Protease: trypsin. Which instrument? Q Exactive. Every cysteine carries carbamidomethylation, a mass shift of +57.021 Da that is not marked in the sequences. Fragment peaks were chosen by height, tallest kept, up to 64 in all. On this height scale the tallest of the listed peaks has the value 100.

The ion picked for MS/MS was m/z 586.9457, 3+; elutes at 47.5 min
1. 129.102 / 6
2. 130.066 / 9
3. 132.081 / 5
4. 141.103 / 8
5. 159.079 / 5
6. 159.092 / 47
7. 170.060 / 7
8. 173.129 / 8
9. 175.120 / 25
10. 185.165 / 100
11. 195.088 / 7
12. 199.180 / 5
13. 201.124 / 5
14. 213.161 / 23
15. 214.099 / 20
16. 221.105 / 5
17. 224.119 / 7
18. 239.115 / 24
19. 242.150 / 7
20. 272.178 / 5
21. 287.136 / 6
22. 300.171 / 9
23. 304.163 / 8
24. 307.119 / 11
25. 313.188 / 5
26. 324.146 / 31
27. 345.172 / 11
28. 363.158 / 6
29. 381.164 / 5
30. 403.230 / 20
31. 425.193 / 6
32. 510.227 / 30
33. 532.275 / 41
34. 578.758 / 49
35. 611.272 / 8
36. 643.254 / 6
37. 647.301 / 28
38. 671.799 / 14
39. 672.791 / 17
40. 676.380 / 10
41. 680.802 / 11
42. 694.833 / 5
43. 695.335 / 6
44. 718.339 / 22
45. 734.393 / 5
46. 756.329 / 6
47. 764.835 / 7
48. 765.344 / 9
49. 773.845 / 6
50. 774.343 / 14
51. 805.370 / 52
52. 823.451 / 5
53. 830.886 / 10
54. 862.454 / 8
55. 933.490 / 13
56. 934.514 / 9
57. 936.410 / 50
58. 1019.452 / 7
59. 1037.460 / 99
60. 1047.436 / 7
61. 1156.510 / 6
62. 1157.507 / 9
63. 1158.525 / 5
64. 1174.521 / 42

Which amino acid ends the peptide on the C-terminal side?
R = arginine.

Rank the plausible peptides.
- VLWWHTMSADEVER - high

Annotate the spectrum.
a2: 185.165
y9: 1037.460
y7: 805.370
y8: 936.410
y10-H2O^2: 578.758
Imm-W: 159.092
y10: 1174.521
y4: 532.275
WH internal: 324.146
y9-H2O^2: 510.227
y5: 647.301
y1: 175.120
HT internal: 239.115
b2: 213.161
y6: 718.339
y3: 403.230
y11-H2O^2: 671.799
y11^2: 680.802
LW internal: 300.171
y10-H2O iso1: 1157.507
y2: 304.163
WWHT internal: 611.272
y9-H2O: 1019.452
y12-H2O^2: 764.835
WHT internal: 425.193
y10-H2O: 1156.510
y12^2: 773.845
y2-NH3: 287.136
LW-CO internal: 272.178
HT-H2O internal: 221.105

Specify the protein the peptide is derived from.
Protein-lysine N-methyltransferase EFM5 (EFM5, A0A9N8RAT5, Gibberella zeae), residues 300 to 313.

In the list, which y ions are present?
y1, y2, y3, y4, y5, y6, y7, y8, y9, y10, y11 and y12.

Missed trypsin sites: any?
No missed cleavages.

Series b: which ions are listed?
b2.